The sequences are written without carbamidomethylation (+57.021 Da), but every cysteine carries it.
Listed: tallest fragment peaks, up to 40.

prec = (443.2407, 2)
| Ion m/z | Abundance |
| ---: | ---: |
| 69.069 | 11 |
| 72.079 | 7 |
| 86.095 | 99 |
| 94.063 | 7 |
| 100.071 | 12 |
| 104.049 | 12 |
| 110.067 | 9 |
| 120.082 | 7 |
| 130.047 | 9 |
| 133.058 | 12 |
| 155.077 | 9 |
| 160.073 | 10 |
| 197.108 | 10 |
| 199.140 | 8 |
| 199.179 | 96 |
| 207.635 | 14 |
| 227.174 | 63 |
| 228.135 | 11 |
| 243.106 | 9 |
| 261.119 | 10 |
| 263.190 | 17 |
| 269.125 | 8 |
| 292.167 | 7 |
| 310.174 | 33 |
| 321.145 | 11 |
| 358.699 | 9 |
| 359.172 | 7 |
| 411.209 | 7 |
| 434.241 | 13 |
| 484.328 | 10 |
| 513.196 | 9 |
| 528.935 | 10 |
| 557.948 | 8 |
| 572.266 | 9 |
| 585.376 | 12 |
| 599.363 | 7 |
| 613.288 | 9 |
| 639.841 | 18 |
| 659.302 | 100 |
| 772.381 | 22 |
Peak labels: y2 +YK at 310.174 | y4 +FD at 572.266 | y5 +S at 659.302 | y6 +L at 772.381 | b2 +IL at 227.174 | y5-H2O^2 at 321.145 | a2 at 199.179 | internal SFDY at 513.196 | imm(L/I) at 86.095 | imm(F) at 120.082
Shortlist:
1) ILSFDYK (high, 95%)
Chemical formula: C43H64N8O12
Monoisotopic mass: 884.4644 Da
Precursor mass error: +2.8 ppm
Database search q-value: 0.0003
Neutral mass: 884.467 Da

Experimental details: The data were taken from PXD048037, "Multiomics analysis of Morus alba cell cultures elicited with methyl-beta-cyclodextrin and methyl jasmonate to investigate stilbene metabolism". The biological source of the sample is Morus alba. Recorded for this sample: material: suspension culture cells; extract: total protein, phenol extraction, tryptic digest. Digestion: trypsin. Fragmentation by CID; spectra measured on 6550 iFunnel Q-TOF LC/MS.